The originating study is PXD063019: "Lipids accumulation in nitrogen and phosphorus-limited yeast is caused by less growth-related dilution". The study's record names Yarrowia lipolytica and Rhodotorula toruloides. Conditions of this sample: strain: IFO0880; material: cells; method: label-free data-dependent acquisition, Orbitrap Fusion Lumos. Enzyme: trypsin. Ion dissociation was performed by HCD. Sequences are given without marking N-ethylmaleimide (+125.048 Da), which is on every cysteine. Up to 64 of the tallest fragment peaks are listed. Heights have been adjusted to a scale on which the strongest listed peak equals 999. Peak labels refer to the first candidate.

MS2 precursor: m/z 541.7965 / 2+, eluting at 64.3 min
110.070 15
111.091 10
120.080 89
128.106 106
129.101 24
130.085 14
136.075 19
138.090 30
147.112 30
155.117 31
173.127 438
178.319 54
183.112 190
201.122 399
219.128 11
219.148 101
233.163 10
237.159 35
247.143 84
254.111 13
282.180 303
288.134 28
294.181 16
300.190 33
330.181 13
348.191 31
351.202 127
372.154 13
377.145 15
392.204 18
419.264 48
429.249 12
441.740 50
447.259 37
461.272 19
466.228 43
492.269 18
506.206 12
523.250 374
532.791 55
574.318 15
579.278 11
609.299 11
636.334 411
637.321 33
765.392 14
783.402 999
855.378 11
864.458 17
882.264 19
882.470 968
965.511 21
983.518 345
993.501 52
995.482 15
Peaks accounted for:
147.112: y1 +K
294.181: y2 +F
351.202: y3 +G
466.228: y4 +D
523.250: y5 +G
636.334: y6 +I
783.402: y7 +F
392.204: y7(2+)
882.470: y8 +V
441.740: y8(2+)
983.518: y9 +T
201.122: b2 +VT
300.190: b3 +V
447.259: b4 +F
129.101: y1-H2O
130.085: y1-NH3
765.392: y7-H2O
864.458: y8-H2O
965.511: y9-H2O
183.112: b2-H2O
282.180: b3-H2O
429.249: b4-H2O
173.127: a2
419.264: a4
532.791: parent-H2O(2+)
219.148: int(VF-CO)
247.143: int(VF)
330.181: int(TVF-H2O)
348.191: int(TVF)
377.145: int(GDGF)
461.272: int(TVFI)
120.080: F immonium
Peptide: VTVFIGDGFK (99%)
Mods: none; Calculated monoisotopic mass: 1081.5808 Da; Mass error: -2.2 ppm; Cleavages seen: 9 of 9; Measured neutral mass: 1081.578 Da; Order not shown by the fragments: none